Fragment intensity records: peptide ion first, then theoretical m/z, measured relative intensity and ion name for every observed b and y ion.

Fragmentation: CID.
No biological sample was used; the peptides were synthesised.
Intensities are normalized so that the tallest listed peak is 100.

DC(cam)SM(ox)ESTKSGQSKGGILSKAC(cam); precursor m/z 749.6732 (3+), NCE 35
moz=233.110, I=1, assignment=y4²⁺ / moz=250.086, I=9, assignment=y2 / moz=276.065, I=8, assignment=b2 / moz=346.194, I=2, assignment=y6²⁺ / moz=363.097, I=3, assignment=b3 / moz=378.181, I=7, assignment=y3
moz=403.215, I=1, assignment=y8²⁺ / moz=465.213, I=15, assignment=y4 / moz=467.263, I=6, assignment=y9²⁺ / moz=478.178, I=1, assignment=b8²⁺ / moz=510.132, I=3, assignment=b4 / moz=510.779, I=10, assignment=y10²⁺
moz=521.694, I=2, assignment=b9²⁺ / moz=550.205, I=1, assignment=b10²⁺ / moz=578.297, I=22, assignment=y5 / moz=603.319, I=10, assignment=y12²⁺ / moz=614.234, I=3, assignment=b11²⁺ / moz=639.175, I=10, assignment=b5
moz=646.835, I=13, assignment=y13²⁺ / moz=710.882, I=63, assignment=y14²⁺ / moz=721.798, I=13, assignment=b13²⁺ / moz=726.207, I=8, assignment=b6 / moz=750.309, I=1, assignment=b14²⁺ / moz=761.406, I=10, assignment=y15²⁺
moz=778.819, I=3, assignment=b15²⁺ / moz=805.424, I=100, assignment=y8 / moz=827.255, I=6, assignment=b7 / moz=835.361, I=11, assignment=b16²⁺ / moz=869.444, I=26, assignment=y17²⁺ / moz=891.904, I=12, assignment=b17²⁺
moz=933.519, I=16, assignment=y9 / moz=935.419, I=20, assignment=b18²⁺ / moz=942.961, I=14, assignment=y18²⁺ / moz=955.350, I=8, assignment=b8 / moz=986.477, I=55, assignment=y19²⁺ / moz=999.467, I=56, assignment=b19²⁺
moz=1020.551, I=8, assignment=y10 / moz=1034.985, I=42, assignment=b20²⁺ / moz=1042.382, I=6, assignment=b9 / moz=1066.493, I=1, assignment=y20²⁺ / moz=1099.403, I=4, assignment=b10 / moz=1148.609, I=1, assignment=y11
moz=1205.631, I=2, assignment=y12 / moz=1227.462, I=8, assignment=b11 / moz=1292.663, I=3, assignment=y13 / moz=1314.494, I=6, assignment=b12 / moz=1420.758, I=1, assignment=y14 / moz=1442.589, I=1, assignment=b13
moz=1499.610, I=1, assignment=b14 / moz=1556.632, I=1, assignment=b15 / moz=1608.837, I=1, assignment=y16 / moz=1669.716, I=1, assignment=b16 / moz=1737.880, I=1, assignment=y17 / moz=1782.800, I=1, assignment=b17

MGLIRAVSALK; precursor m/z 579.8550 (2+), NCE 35
moz=189.069, I=2, assignment=b2 / moz=259.171, I=1, assignment=y5²⁺ / moz=260.197, I=10, assignment=y2 / moz=286.173, I=1, assignment=b5²⁺ / moz=302.153, I=6, assignment=b3 / moz=331.234, I=5, assignment=y3
moz=371.226, I=1, assignment=b7²⁺ / moz=414.742, I=1, assignment=b8²⁺ / moz=415.237, I=2, assignment=b4 / moz=418.266, I=17, assignment=y4 / moz=429.282, I=3, assignment=y8²⁺ / moz=485.824, I=5, assignment=y9²⁺
moz=506.802, I=2, assignment=b10²⁺ / moz=514.335, I=10, assignment=y10²⁺ / moz=517.334, I=3, assignment=y5 / moz=571.338, I=30, assignment=b5 / moz=588.372, I=6, assignment=y6 / moz=642.376, I=4, assignment=b6
moz=741.444, I=24, assignment=b7 / moz=744.473, I=7, assignment=y7 / moz=828.476, I=11, assignment=b8 / moz=857.557, I=5, assignment=y8 / moz=899.513, I=69, assignment=b9 / moz=970.641, I=1, assignment=y9
moz=1012.597, I=100, assignment=b10 / moz=1027.662, I=4, assignment=y10

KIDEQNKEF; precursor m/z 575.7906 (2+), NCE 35
moz=166.086, I=2, assignment=y1 / moz=242.186, I=5, assignment=b2 / moz=295.129, I=4, assignment=y2 / moz=357.213, I=19, assignment=b3 / moz=364.682, I=1, assignment=b6²⁺ / moz=397.688, I=1, assignment=y6²⁺
moz=423.224, I=9, assignment=y3 / moz=428.730, I=3, assignment=b7²⁺ / moz=455.201, I=1, assignment=y7²⁺ / moz=486.256, I=10, assignment=b4 / moz=493.251, I=100, assignment=b8²⁺ / moz=511.743, I=1, assignment=y8²⁺
moz=537.267, I=6, assignment=y4 / moz=614.314, I=4, assignment=b5 / moz=665.325, I=7, assignment=y5 / moz=728.357, I=14, assignment=b6 / moz=794.368, I=18, assignment=y6 / moz=856.452, I=59, assignment=b7
moz=909.395, I=26, assignment=y7 / moz=985.495, I=2, assignment=b8 / moz=1022.479, I=17, assignment=y8

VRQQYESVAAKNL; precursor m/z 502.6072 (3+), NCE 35
moz=223.142, I=1, assignment=y4²⁺ / moz=246.145, I=5, assignment=y2 / moz=256.177, I=3, assignment=b2 / moz=256.651, I=1, assignment=b4²⁺ / moz=258.661, I=3, assignment=y5²⁺ / moz=308.195, I=4, assignment=y6²⁺
moz=338.182, I=5, assignment=b5²⁺ / moz=351.711, I=7, assignment=y7²⁺ / moz=374.240, I=11, assignment=y3 / moz=384.235, I=1, assignment=b3 / moz=402.704, I=27, assignment=b6²⁺ / moz=416.232, I=2, assignment=y8²⁺
moz=445.277, I=49, assignment=y4 / moz=446.220, I=32, assignment=b7²⁺ / moz=495.754, I=18, assignment=b8²⁺ / moz=497.764, I=1, assignment=y9²⁺ / moz=512.294, I=3, assignment=b4 / moz=516.314, I=100, assignment=y5
moz=531.272, I=42, assignment=b9²⁺ / moz=566.791, I=15, assignment=b10²⁺ / moz=615.382, I=9, assignment=y6 / moz=625.822, I=1, assignment=y11²⁺ / moz=630.838, I=15, assignment=b11²⁺ / moz=675.357, I=3, assignment=b5
moz=687.860, I=94, assignment=b12²⁺ / moz=702.414, I=17, assignment=y7 / moz=804.400, I=8, assignment=b6 / moz=831.457, I=2, assignment=y8 / moz=891.432, I=7, assignment=b7 / moz=990.500, I=2, assignment=b8
moz=994.520, I=1, assignment=y9 / moz=1061.537, I=1, assignment=b9 / moz=1132.575, I=1, assignment=b10

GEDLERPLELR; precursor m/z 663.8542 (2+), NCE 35
moz=187.071, I=1, assignment=b2 / moz=288.203, I=82, assignment=y2 / moz=302.098, I=6, assignment=b3 / moz=314.195, I=1, assignment=y5²⁺ / moz=392.245, I=22, assignment=y6²⁺ / moz=399.193, I=3, assignment=b7²⁺
moz=415.182, I=1, assignment=b4 / moz=417.246, I=2, assignment=y3 / moz=456.767, I=1, assignment=y7²⁺ / moz=513.309, I=55, assignment=y8²⁺ / moz=520.256, I=1, assignment=b9²⁺ / moz=530.330, I=2, assignment=y4
moz=544.225, I=2, assignment=b5 / moz=570.822, I=40, assignment=y9²⁺ / moz=576.798, I=1, assignment=b10²⁺ / moz=627.382, I=36, assignment=y5 / moz=635.344, I=2, assignment=y10²⁺ / moz=700.326, I=15, assignment=b6
moz=783.484, I=2, assignment=y6 / moz=797.379, I=1, assignment=b7 / moz=910.463, I=7, assignment=b8 / moz=912.526, I=1, assignment=y7 / moz=1025.610, I=1, assignment=y8 / moz=1039.505, I=100, assignment=b9
moz=1140.637, I=1, assignment=y9 / moz=1152.589, I=14, assignment=b10

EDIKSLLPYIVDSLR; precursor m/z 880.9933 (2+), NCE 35
moz=288.203, I=1, assignment=y2 / moz=358.161, I=2, assignment=b3 / moz=375.235, I=6, assignment=y3 / moz=400.232, I=1, assignment=b7²⁺ / moz=433.243, I=1, assignment=y7²⁺ / moz=486.256, I=2, assignment=b4
moz=490.262, I=3, assignment=y4 / moz=530.290, I=1, assignment=b9²⁺ / moz=538.311, I=2, assignment=y9²⁺ / moz=573.288, I=4, assignment=b5 / moz=589.330, I=4, assignment=y5 / moz=636.366, I=2, assignment=b11²⁺
moz=638.369, I=2, assignment=y11²⁺ / moz=686.372, I=9, assignment=b6 / moz=702.414, I=16, assignment=y6 / moz=702.417, I=16, assignment=y12²⁺ / moz=737.395, I=1, assignment=b13²⁺ / moz=758.958, I=43, assignment=y13²⁺
moz=793.937, I=3, assignment=b14²⁺ / moz=799.456, I=32, assignment=b7 / moz=816.472, I=14, assignment=y14²⁺ / moz=865.478, I=6, assignment=y7 / moz=896.509, I=1, assignment=b8 / moz=962.531, I=100, assignment=y8
moz=1059.572, I=2, assignment=b9 / moz=1075.615, I=33, assignment=y9 / moz=1172.656, I=3, assignment=b10 / moz=1188.699, I=14, assignment=y10 / moz=1271.725, I=2, assignment=b11 / moz=1275.731, I=29, assignment=y11
moz=1386.751, I=4, assignment=b12 / moz=1403.826, I=1, assignment=y12 / moz=1516.910, I=1, assignment=y13 / moz=1586.868, I=1, assignment=b14 / moz=1631.937, I=4, assignment=y14

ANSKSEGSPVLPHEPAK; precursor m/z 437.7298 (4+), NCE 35
moz=147.113, I=1, assignment=y1 / moz=158.105, I=1, assignment=y3²⁺ / moz=186.087, I=8, assignment=b2 / moz=201.111, I=1, assignment=b4²⁺ / moz=218.150, I=1, assignment=y2 / moz=226.790, I=1, assignment=y6³⁺
moz=244.627, I=1, assignment=b5²⁺ / moz=264.485, I=1, assignment=y7³⁺ / moz=273.119, I=2, assignment=b3 / moz=291.156, I=1, assignment=y5²⁺ / moz=297.508, I=1, assignment=y8³⁺ / moz=309.148, I=1, assignment=b6²⁺
moz=315.203, I=2, assignment=y3 / moz=329.859, I=50, assignment=y9³⁺ / moz=337.659, I=2, assignment=b7²⁺ / moz=339.682, I=7, assignment=y6²⁺ / moz=358.870, I=7, assignment=y10³⁺ / moz=377.877, I=2, assignment=y11³⁺
moz=381.175, I=8, assignment=b8²⁺ / moz=396.224, I=2, assignment=y7²⁺ / moz=420.891, I=2, assignment=y12³⁺ / moz=444.245, I=1, assignment=y4 / moz=445.758, I=2, assignment=y8²⁺ / moz=449.902, I=1, assignment=y13³⁺
moz=478.572, I=1, assignment=b14³⁺ / moz=479.235, I=2, assignment=b10²⁺ / moz=488.246, I=1, assignment=b5 / moz=492.600, I=4, assignment=y14³⁺ / moz=494.285, I=57, assignment=y9²⁺ / moz=521.611, I=100, assignment=y15³⁺
moz=534.602, I=1, assignment=b16³⁺ / moz=535.777, I=1, assignment=b11²⁺ / moz=537.801, I=4, assignment=y10²⁺ / moz=559.625, I=31, assignment=y16³⁺ / moz=566.311, I=9, assignment=y11²⁺ / moz=581.304, I=1, assignment=y5
moz=584.304, I=1, assignment=b12²⁺ / moz=617.289, I=1, assignment=b6 / moz=630.833, I=1, assignment=y12²⁺ / moz=674.310, I=5, assignment=b7 / moz=674.349, I=5, assignment=y13²⁺ / moz=678.357, I=8, assignment=y6
moz=738.396, I=1, assignment=y14²⁺ / moz=761.342, I=4, assignment=b8 / moz=765.881, I=1, assignment=b15²⁺ / moz=791.441, I=2, assignment=y7 / moz=801.400, I=1, assignment=b16²⁺ / moz=890.509, I=1, assignment=y8
moz=957.464, I=1, assignment=b10 / moz=987.562, I=1, assignment=y9 / moz=1131.616, I=1, assignment=y11

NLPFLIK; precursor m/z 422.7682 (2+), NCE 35
moz=147.113, I=1, assignment=y1 / moz=228.134, I=32, assignment=b2 / moz=260.197, I=1, assignment=y2 / moz=309.205, I=2, assignment=y5²⁺ / moz=325.187, I=1, assignment=b3 / moz=365.747, I=1, assignment=y6²⁺
moz=373.281, I=1, assignment=y3 / moz=472.255, I=1, assignment=b4 / moz=520.349, I=1, assignment=y4 / moz=585.340, I=1, assignment=b5 / moz=617.402, I=100, assignment=y5 / moz=698.424, I=1, assignment=b6
moz=730.486, I=1, assignment=y6

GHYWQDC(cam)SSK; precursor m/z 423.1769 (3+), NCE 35
moz=147.113, I=4, assignment=y1 / moz=161.092, I=1, assignment=y3²⁺ / moz=195.088, I=4, assignment=b2 / moz=234.145, I=6, assignment=y2 / moz=241.107, I=9, assignment=y4²⁺ / moz=272.619, I=29, assignment=b4²⁺
moz=298.621, I=18, assignment=y5²⁺ / moz=321.177, I=25, assignment=y3 / moz=336.648, I=91, assignment=b5²⁺ / moz=358.151, I=7, assignment=b3 / moz=362.650, I=14, assignment=y6²⁺ / moz=394.162, I=32, assignment=b6²⁺
moz=455.690, I=5, assignment=y7²⁺ / moz=474.177, I=16, assignment=b7²⁺ / moz=481.208, I=44, assignment=y4 / moz=537.221, I=4, assignment=y8²⁺ / moz=544.230, I=30, assignment=b4 / moz=561.209, I=39, assignment=b9²⁺
moz=596.234, I=100, assignment=y5 / moz=672.289, I=8, assignment=b5 / moz=724.293, I=4, assignment=y6 / moz=787.316, I=2, assignment=b6 / moz=910.372, I=1, assignment=y7 / moz=947.346, I=1, assignment=b7

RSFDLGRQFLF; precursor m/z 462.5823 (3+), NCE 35
moz=166.086, I=8, assignment=y1 / moz=244.140, I=1, assignment=b2 / moz=279.170, I=1, assignment=y2 / moz=310.164, I=1, assignment=b5²⁺ / moz=338.674, I=1, assignment=b6²⁺ / moz=355.703, I=1, assignment=y5²⁺
moz=384.214, I=1, assignment=y6²⁺ / moz=391.209, I=1, assignment=b3 / moz=416.725, I=1, assignment=b7²⁺ / moz=426.239, I=1, assignment=y3 / moz=440.756, I=1, assignment=y7²⁺ / moz=480.754, I=1, assignment=b8²⁺
moz=498.269, I=1, assignment=y8²⁺ / moz=506.236, I=1, assignment=b4 / moz=554.288, I=12, assignment=b9²⁺ / moz=554.297, I=12, assignment=y4 / moz=571.803, I=1, assignment=y9²⁺ / moz=610.830, I=100, assignment=b10²⁺
moz=615.319, I=1, assignment=y10²⁺ / moz=619.320, I=1, assignment=b5 / moz=710.398, I=1, assignment=y5 / moz=767.420, I=1, assignment=y6 / moz=832.442, I=1, assignment=b7 / moz=880.504, I=1, assignment=y7

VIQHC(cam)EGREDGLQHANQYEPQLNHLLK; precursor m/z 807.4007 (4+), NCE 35
moz=246.494, I=1, assignment=y6³⁺ / moz=260.197, I=1, assignment=y2 / moz=289.180, I=1, assignment=y7³⁺ / moz=319.658, I=1, assignment=b5²⁺ / moz=327.496, I=1, assignment=b8³⁺ / moz=341.218, I=2, assignment=b3
moz=369.237, I=1, assignment=y6²⁺ / moz=370.510, I=1, assignment=b9³⁺ / moz=373.281, I=2, assignment=y3 / moz=384.179, I=1, assignment=b6²⁺ / moz=433.266, I=1, assignment=y7²⁺ / moz=461.586, I=6, assignment=y11³⁺
moz=465.554, I=1, assignment=b12³⁺ / moz=478.277, I=2, assignment=b4 / moz=481.793, I=25, assignment=y8²⁺ / moz=490.740, I=2, assignment=b8²⁺ / moz=508.240, I=2, assignment=b13³⁺ / moz=510.340, I=3, assignment=y4
moz=523.279, I=2, assignment=y13³⁺ / moz=546.314, I=2, assignment=y9²⁺ / moz=553.927, I=2, assignment=b14³⁺ / moz=555.261, I=4, assignment=b9²⁺ / moz=568.965, I=2, assignment=y14³⁺ / moz=577.606, I=2, assignment=b15³⁺
moz=612.775, I=13, assignment=b10²⁺ / moz=615.620, I=4, assignment=b16³⁺ / moz=624.383, I=6, assignment=y5 / moz=638.308, I=1, assignment=b5 / moz=641.286, I=5, assignment=b11²⁺ / moz=649.346, I=7, assignment=y16³⁺
moz=658.306, I=32, assignment=b17³⁺ / moz=668.353, I=7, assignment=y17³⁺ / moz=691.875, I=4, assignment=y11²⁺ / moz=697.828, I=8, assignment=b12²⁺ / moz=706.696, I=5, assignment=y18³⁺ / moz=712.661, I=19, assignment=b18³⁺
moz=737.467, I=10, assignment=y6 / moz=748.896, I=12, assignment=y12²⁺ / moz=749.710, I=21, assignment=y19³⁺ / moz=755.675, I=100, assignment=b19³⁺ / moz=767.350, I=9, assignment=b6 / moz=784.415, I=8, assignment=y13²⁺
moz=820.751, I=4, assignment=y21³⁺ / moz=824.372, I=2, assignment=b7 / moz=830.386, I=13, assignment=b14²⁺ / moz=830.712, I=13, assignment=b21³⁺ / moz=852.944, I=5, assignment=y14²⁺ / moz=865.525, I=10, assignment=y7
moz=865.905, I=10, assignment=b15²⁺ / moz=868.407, I=7, assignment=b22³⁺ / moz=906.421, I=3, assignment=b23³⁺ / moz=916.974, I=14, assignment=y15²⁺ / moz=917.109, I=14, assignment=y23³⁺ / moz=922.926, I=9, assignment=b16²⁺
moz=952.107, I=8, assignment=b24³⁺ / moz=962.578, I=91, assignment=y8 / moz=962.795, I=91, assignment=y24³⁺ / moz=973.516, I=2, assignment=y16²⁺ / moz=980.473, I=4, assignment=b8 / moz=986.956, I=17, assignment=b17²⁺
moz=989.802, I=7, assignment=b25³⁺ / moz=1002.026, I=5, assignment=y17²⁺ / moz=1005.481, I=22, assignment=y25³⁺ / moz=1027.497, I=10, assignment=b26³⁺ / moz=1043.176, I=3, assignment=y26³⁺ / moz=1059.540, I=1, assignment=y18²⁺
moz=1068.487, I=15, assignment=b18²⁺ / moz=1091.621, I=8, assignment=y9 / moz=1109.516, I=5, assignment=b9 / moz=1124.061, I=3, assignment=y19²⁺ / moz=1133.009, I=48, assignment=b19²⁺ / moz=1181.535, I=1, assignment=b20²⁺
moz=1202.112, I=1, assignment=y20²⁺ / moz=1224.543, I=4, assignment=b10 / moz=1245.564, I=1, assignment=b21²⁺ / moz=1254.684, I=6, assignment=y10 / moz=1281.564, I=2, assignment=b11 / moz=1359.128, I=1, assignment=b23²⁺
moz=1382.743, I=1, assignment=y11 / moz=1394.648, I=2, assignment=b12 / moz=1427.657, I=1, assignment=b24²⁺ / moz=1443.689, I=1, assignment=y24²⁺ / moz=1496.786, I=2, assignment=y12 / moz=1507.718, I=1, assignment=y25²⁺
moz=1522.707, I=1, assignment=b13 / moz=1567.823, I=1, assignment=y13